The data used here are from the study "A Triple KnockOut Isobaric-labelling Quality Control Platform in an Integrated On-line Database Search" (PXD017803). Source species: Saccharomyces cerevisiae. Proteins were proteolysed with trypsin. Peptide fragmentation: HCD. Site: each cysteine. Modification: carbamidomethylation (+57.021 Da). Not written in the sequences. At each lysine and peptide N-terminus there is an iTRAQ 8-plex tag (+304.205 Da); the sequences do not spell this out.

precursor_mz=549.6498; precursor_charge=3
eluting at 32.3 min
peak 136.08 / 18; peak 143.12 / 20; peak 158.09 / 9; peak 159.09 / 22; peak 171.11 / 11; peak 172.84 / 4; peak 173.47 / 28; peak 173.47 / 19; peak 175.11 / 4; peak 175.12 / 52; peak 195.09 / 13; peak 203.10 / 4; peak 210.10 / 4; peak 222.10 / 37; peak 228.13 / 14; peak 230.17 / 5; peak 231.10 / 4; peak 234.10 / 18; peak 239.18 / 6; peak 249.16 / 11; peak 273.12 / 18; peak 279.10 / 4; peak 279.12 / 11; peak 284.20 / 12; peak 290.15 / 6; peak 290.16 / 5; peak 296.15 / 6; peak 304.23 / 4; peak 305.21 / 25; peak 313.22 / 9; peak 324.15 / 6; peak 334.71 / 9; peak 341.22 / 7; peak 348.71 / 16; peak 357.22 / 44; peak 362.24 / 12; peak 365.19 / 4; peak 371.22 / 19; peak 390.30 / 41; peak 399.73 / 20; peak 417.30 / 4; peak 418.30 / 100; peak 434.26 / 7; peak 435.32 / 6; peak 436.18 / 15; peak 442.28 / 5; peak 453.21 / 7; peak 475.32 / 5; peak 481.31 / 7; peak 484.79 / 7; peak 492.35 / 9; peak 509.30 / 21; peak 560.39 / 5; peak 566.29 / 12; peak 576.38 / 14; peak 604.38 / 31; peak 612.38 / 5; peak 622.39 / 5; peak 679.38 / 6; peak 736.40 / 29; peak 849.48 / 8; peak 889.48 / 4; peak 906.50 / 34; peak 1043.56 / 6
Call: LWHGIGILYDR
Match confidence: confident, 99%
Chemical formula: C71[13C]7H119N20[15N]O18; Precursor error: +1.7 ppm; Matched intensity: 64%; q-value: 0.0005; Protein: General transcriptional corepressor CYC8 (CYC8, P14922); Location: 152-162; Species: Saccharomyces cerevisiae; Residues the ladder does not order: none
Matched peaks:
175.12,y1
290.15,y2
453.21,y3
566.29,y4
679.38,y5
736.40,y6
849.48,y7
906.50,y8
1043.56,y9
418.30,b1
604.38,b2
371.22,b3^2+
399.73,b4^2+
484.79,b6^2+
158.09,y1-NH3
273.12,y2-NH3
436.18,y3-NH3
889.48,y8-NH3
390.30,a1
576.38,a2
143.12,int GI-CO
171.11,int GI
195.09,int HG
228.13,int GIG
279.10,int YD
284.20,int IGI
296.15,int WH-CO
324.15,int WH
341.22,int GIGI
365.19,int HGIG
136.08,imm Y
159.09,imm W
305.21,whole tag